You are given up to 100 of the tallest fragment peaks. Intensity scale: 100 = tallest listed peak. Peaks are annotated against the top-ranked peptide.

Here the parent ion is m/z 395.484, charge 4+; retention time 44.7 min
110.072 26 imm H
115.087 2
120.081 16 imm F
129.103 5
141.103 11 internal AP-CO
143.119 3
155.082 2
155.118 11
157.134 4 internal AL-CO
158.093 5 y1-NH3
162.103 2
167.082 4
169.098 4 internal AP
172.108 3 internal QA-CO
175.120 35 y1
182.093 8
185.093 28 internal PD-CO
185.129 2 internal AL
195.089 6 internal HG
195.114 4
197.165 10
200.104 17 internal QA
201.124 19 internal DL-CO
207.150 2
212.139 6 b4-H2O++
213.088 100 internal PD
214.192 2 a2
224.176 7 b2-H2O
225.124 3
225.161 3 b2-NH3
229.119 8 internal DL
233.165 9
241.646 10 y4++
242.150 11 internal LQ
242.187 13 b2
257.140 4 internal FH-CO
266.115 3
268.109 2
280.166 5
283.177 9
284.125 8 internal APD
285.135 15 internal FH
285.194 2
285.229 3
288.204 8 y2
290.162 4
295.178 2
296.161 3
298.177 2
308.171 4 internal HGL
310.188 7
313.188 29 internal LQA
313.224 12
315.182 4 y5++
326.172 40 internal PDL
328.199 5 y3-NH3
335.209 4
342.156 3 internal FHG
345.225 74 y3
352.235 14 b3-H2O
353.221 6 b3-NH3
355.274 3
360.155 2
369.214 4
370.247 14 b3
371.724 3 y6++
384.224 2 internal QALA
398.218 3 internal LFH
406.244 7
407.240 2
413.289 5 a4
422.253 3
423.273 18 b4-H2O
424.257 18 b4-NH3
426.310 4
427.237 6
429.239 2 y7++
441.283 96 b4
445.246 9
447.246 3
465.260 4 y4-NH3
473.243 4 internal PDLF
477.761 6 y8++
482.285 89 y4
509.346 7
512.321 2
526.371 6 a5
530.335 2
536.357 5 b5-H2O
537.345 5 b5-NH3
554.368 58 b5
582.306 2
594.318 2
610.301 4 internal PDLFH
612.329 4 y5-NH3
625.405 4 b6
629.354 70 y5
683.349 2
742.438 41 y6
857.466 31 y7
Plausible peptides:
* KLQALAPDLFHGLR - 0.99
Modified residues: none | Elemental formula: C73H119N21O18 | Intensity explained: 85% | Protein: Leucine-rich repeat transmembrane neuronal protein 1 (LRRTM1, Q86UE6) | Residues: 148-161

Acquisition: The analysed material came from Homo sapiens. Fragmentation by HCD.